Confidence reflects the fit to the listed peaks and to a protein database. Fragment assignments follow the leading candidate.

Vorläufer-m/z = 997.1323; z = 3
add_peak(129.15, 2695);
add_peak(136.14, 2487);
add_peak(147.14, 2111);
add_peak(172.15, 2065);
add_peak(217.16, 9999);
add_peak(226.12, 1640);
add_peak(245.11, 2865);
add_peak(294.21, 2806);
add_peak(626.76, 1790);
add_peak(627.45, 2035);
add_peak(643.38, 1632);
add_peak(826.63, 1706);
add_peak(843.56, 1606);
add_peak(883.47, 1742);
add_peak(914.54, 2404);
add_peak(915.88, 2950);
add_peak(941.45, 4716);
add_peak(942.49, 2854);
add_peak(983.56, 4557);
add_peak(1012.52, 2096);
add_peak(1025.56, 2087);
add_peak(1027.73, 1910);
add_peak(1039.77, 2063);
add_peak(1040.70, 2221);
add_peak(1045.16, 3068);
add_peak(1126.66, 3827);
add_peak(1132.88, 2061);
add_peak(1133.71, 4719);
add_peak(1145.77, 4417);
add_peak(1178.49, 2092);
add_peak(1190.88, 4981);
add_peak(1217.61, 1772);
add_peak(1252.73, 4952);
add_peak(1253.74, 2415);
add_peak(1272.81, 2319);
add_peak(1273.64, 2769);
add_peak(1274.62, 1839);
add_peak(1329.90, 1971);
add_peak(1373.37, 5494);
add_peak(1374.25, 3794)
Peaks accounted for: y1 (147.14), y2 (294.21), y5 (643.38), y8 (941.45), y10 (1126.66), y11 (1273.64), y14(2+) (826.63), y17(2+) (983.56), y19(2+) (1132.88), y20(2+) (1190.88), y22(2+) (1329.90), y23(2+) (1373.37), y23(3+) (915.88), b2 (245.11), y1-18 (129.15), a2 (217.16), a7 (883.47), Y immonium (136.14), y8+i (942.49), y11+i (1274.62)
Rank 1: MLSDYDWINAEKHLFGQPNSAYDFK
Match confidence: 99%
Other contenders: n/a
Mods: none; Formula: C137H193N33O41S; Error: -0.1 ppm; Share of listed intensity explained: 56%; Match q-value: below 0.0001; Organism: Mus musculus; Measured neutral mass: 2988.375 Da

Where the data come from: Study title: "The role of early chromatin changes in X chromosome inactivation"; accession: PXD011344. Organism: Mus musculus. Sample details: strain: TX1072 female embryonic stem cell line or derived clone; material: embryonic stem cell nuclear extract; extract: anti-FLAG immunoprecipitation, on-bead digest. Proteolysis: trypsin. Fragment spectra were generated by HCD and measured on Orbitrap Fusion. MS2 resolution: low (0.5 m/z tolerance).